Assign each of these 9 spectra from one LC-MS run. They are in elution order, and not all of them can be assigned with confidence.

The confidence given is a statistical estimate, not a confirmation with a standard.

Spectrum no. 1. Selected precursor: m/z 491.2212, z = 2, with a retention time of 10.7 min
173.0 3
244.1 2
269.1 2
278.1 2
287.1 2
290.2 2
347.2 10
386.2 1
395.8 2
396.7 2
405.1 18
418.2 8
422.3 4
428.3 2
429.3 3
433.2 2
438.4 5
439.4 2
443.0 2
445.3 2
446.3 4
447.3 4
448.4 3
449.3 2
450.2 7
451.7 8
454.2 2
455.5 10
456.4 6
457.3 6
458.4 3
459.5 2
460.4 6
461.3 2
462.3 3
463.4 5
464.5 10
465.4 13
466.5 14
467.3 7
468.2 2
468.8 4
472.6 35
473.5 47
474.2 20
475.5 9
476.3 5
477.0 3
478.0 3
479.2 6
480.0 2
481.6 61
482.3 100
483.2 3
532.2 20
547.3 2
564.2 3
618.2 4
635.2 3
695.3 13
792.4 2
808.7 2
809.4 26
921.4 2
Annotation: none made
Shortlist: not identified
Neutral mass: 980.428 Da

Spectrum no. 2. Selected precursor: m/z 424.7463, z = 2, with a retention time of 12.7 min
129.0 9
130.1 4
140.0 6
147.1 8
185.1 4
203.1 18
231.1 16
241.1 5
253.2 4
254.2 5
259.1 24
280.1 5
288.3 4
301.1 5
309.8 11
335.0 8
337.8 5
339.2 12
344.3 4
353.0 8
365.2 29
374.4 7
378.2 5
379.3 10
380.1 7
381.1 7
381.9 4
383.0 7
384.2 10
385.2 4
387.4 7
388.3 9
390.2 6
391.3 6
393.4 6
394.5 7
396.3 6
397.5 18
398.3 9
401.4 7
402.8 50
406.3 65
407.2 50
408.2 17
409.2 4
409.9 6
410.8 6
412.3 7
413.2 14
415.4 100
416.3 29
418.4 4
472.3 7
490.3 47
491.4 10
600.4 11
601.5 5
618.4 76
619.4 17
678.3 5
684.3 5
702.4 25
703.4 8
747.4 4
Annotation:
147.1 → y1 +K
393.4 → y3 +FV
490.3 → y4 +P
618.4 → y5 +K
309.8 → y5²⁺
747.4 → y6 +E
231.1 → b2 +TE
702.4 → b6
129.0 → y1-H2O
684.3 → b6-H2O
203.1 → a2
415.4 → p-H2O²⁺
491.4 → y4 isotope
619.4 → y5 isotope
703.4 → b6 isotope
Shortlist: {"TEKPFVK": 0.75, "TETTRLK": 0.05}
Neutral mass: 847.478 Da

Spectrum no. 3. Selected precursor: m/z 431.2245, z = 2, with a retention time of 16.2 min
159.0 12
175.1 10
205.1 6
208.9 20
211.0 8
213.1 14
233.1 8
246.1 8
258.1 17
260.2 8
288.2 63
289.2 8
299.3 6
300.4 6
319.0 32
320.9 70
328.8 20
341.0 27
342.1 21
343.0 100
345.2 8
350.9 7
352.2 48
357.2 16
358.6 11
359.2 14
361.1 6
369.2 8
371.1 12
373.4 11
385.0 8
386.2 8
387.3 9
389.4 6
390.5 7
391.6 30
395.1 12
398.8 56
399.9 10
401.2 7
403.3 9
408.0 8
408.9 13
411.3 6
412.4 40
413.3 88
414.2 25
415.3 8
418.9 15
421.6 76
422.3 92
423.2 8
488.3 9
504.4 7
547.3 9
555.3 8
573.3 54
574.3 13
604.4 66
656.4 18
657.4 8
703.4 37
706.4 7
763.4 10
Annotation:
175.1 → y1 +R
288.2 → y2 +I
547.3 → y5 +DGS
604.4 → y6 +G
703.4 → y7 +V
352.2 → y7²⁺
159.0 → b2 +SA
258.1 → b3 +V
357.2 → y3-H2O
422.3 → p-H2O²⁺
Shortlist: {"SAVGDGSIR": 0.85}
Error: -0.9 ppm | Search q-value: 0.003 | Neutral mass: 860.434 Da

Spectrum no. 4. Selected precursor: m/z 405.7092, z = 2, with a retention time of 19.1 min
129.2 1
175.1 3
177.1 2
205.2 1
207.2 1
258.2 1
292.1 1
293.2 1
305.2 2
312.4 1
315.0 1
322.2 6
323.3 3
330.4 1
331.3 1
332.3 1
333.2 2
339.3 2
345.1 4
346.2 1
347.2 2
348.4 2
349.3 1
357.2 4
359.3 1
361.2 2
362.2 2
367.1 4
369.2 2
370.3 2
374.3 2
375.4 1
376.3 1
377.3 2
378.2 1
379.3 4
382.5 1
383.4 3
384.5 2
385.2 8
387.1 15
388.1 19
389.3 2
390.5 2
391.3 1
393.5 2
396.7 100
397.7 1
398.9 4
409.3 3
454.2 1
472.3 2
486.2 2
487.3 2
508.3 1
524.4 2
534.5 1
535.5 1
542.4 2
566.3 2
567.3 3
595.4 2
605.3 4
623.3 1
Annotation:
175.1 → y1 +R
322.2 → y2 +F
409.3 → y3 +S
385.2 → b4-NH3
472.3 → b5-NH3
396.7 → p-H2O²⁺
Shortlist: {"QSSVSFR": 0.85}
Error: +0.8 ppm | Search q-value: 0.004 | Neutral mass: 809.404 Da

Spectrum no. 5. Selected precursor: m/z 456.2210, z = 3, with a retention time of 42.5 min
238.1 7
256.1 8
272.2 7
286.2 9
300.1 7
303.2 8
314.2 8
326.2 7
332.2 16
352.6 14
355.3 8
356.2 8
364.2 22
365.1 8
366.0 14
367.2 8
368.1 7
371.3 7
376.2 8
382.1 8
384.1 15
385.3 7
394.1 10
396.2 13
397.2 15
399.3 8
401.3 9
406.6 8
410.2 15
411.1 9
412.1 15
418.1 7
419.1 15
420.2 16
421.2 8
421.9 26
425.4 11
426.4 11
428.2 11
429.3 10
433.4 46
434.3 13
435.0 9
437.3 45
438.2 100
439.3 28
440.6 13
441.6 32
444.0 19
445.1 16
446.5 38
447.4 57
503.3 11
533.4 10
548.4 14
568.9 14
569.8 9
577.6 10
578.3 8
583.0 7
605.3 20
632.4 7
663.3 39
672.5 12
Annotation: none made
Shortlist: no peptide assigned
Neutral mass: 1365.641 Da

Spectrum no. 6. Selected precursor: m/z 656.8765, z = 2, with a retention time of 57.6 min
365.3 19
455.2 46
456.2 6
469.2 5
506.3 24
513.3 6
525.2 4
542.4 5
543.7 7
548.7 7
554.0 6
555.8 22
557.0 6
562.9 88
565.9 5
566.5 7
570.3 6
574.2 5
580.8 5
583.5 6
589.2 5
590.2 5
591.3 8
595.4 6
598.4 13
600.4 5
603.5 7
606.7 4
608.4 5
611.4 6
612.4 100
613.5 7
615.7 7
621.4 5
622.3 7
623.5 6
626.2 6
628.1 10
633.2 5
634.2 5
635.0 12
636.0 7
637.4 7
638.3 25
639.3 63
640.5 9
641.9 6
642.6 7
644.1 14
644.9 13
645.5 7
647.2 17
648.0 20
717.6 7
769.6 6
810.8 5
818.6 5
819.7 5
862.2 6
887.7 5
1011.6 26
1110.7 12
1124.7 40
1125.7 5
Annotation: none made
Shortlist: not identified
Neutral mass: 1311.738 Da

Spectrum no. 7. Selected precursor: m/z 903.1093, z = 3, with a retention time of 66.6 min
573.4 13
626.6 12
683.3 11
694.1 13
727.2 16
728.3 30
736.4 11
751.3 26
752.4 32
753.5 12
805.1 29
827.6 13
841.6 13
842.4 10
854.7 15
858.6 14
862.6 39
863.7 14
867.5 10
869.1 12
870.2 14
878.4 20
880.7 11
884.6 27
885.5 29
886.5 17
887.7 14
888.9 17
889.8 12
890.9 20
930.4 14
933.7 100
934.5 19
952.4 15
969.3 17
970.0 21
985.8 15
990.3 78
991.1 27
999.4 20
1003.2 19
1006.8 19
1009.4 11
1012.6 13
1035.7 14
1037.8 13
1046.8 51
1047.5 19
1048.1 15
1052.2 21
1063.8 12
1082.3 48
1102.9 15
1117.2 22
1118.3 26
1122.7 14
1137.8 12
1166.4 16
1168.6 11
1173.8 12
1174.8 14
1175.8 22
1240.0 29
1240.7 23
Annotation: none made
Shortlist: no peptide assigned
Neutral mass: 2706.306 Da

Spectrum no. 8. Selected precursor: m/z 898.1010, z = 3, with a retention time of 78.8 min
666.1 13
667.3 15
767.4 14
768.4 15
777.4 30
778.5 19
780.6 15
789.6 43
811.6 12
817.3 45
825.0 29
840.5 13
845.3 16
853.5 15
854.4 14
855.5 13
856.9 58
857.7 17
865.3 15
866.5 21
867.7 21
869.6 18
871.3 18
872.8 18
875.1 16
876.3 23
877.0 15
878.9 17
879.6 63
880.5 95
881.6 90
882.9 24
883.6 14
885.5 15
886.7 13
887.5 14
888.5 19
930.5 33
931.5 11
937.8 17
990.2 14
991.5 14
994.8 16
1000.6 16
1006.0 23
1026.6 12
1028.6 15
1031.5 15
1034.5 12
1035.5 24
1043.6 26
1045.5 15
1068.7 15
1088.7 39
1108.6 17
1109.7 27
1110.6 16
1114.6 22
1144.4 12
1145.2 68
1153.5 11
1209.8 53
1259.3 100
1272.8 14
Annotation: none made
Shortlist: not identified
Neutral mass: 2691.281 Da

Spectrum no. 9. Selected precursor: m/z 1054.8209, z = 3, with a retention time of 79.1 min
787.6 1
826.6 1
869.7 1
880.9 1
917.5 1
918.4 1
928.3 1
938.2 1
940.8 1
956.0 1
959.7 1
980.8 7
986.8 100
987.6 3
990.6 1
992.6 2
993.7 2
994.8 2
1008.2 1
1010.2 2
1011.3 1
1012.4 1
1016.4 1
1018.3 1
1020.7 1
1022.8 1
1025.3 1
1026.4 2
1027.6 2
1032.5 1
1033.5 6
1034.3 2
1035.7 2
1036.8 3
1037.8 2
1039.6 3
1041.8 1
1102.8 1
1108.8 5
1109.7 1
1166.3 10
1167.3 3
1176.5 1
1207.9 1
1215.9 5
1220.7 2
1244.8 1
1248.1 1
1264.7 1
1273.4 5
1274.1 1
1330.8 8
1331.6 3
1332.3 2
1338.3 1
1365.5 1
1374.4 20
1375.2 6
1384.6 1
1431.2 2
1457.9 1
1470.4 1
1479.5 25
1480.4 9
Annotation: none made
Shortlist: no reliable match
Neutral mass: 3161.441 Da

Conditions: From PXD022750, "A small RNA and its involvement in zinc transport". The material is from Haloferax volcanii. The sample: strain: H66; genotype: wild type; material: cells; extract: cytosolic fraction; medium: Hv-Ca medium with uracil; time: exponential phase (OD650 0.6-0.74). Cleavage enzyme: trypsin. Tandem mass spectra were obtained on LTQ Orbitrap Velos by means of CID fragmentation. The fragment scans are low resolution (about ±0.5 m/z).